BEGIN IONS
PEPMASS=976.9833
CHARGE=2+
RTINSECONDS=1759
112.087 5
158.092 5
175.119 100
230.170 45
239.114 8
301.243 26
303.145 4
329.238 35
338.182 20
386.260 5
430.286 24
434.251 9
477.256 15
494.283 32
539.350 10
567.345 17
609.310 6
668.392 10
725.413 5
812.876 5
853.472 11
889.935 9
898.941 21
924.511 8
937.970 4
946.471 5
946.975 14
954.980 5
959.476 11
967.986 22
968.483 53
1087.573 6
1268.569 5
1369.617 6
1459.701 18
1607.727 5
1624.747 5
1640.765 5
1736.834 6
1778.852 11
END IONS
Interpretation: (tmt)-VTHTGQAYGAEDYRR
P(correct): 99%
Not ruled out: n/a
Elemental formula: C81[13C]4H130N25[15N]O27; Explained intensity: 82%; Precursor neutral mass: 1951.952 Da; Order not fixed by the main ion series: G9-E11, Y13-R14
Fragment annotation: 112.09 -> Imm-R-NH3, 158.09 -> y1-NH3, 175.12 -> y1, 230.17 -> whole tag, 239.11 -> internal TH, 301.24 -> a1, 329.24 -> b1, 430.29 -> b2, 477.26 -> y3-NH3, 494.28 -> y3, 539.35 -> a3, 567.35 -> b3, 609.31 -> y4, 668.39 -> b4, 725.41 -> b5, 812.88 -> y14++, 853.47 -> b6, 889.94 -> b14++, 924.51 -> b7, 967.99 -> precursor-H2O++, 968.48 -> precursor-NH3++, 1087.57 -> b8, 1268.57 -> y11-NH3, 1369.62 -> y12-NH3, 1459.70 -> b12, 1607.73 -> y14-NH3, 1624.75 -> y14, 1778.85 -> b14

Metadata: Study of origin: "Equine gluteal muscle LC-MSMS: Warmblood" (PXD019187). This sample is of Equus caballus origin. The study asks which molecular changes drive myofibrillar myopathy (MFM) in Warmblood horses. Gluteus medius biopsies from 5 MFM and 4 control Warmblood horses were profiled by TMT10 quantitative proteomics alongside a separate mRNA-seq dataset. Recorded for this sample: strain: Warmblood; material: gluteus medius muscle; mixed groups: myofibrillar myopathy and control horses in one TMT10 set; extract: RIPA buffer protein extract, tryptic peptides. Protease for the digest: trypsin. Run on Q Exactive HF.